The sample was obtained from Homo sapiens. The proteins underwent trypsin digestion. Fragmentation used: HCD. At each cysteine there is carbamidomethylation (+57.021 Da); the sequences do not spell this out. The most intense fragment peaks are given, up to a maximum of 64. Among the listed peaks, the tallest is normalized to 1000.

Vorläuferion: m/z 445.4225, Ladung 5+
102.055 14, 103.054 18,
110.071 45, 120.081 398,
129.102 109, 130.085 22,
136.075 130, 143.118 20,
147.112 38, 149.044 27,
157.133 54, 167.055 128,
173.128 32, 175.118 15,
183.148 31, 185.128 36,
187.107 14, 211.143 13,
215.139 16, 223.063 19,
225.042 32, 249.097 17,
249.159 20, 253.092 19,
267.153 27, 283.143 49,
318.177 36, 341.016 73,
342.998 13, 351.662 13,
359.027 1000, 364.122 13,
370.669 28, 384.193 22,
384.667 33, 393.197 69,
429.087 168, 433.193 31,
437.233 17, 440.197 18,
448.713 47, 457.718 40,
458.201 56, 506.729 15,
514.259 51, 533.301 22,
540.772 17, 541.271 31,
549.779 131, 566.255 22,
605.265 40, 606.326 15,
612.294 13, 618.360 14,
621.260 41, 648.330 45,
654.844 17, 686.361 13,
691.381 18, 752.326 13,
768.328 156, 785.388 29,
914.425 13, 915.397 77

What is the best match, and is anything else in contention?
* FYERGDFPIALEHDSKGNK | 0.99

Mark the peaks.
102.055 -> immonium E; 110.071 -> immonium H; 120.081 -> immonium F; 129.102 -> y1-H2O; 130.085 -> y1-NH3; 136.075 -> immonium Y; 147.112 -> y1; 157.133 -> internal-IA-CO; 183.148 -> internal-PI-CO; 185.128 -> internal-IA; 211.143 -> internal-PI; 253.092 -> internal-HD; 267.153 -> y5^2+; 283.143 -> a2; 318.177 -> y3; 384.193 -> y7-H2O^2+; 384.667 -> b6^2+; 393.197 -> y7^2+; 448.713 -> y8-H2O^2+; 457.718 -> y8^2+; 458.201 -> b7^2+; 506.729 -> b8^2+; 514.259 -> y9^2+; 533.301 -> y5; 540.772 -> y10-H2O^2+; 541.271 -> y10-NH3^2+; 549.779 -> y10^2+; 606.326 -> y11^2+; 648.330 -> y6; 654.844 -> y12^2+; 768.328 -> b6; 785.388 -> y7; 914.425 -> y8; 915.397 -> b7

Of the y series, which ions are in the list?
y1, y3, y5, y6, y7, y8, y9, y10, y11 and y12.

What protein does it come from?
Parkin coregulated gene protein (PACRG, Q96M98), residues 75 to 93.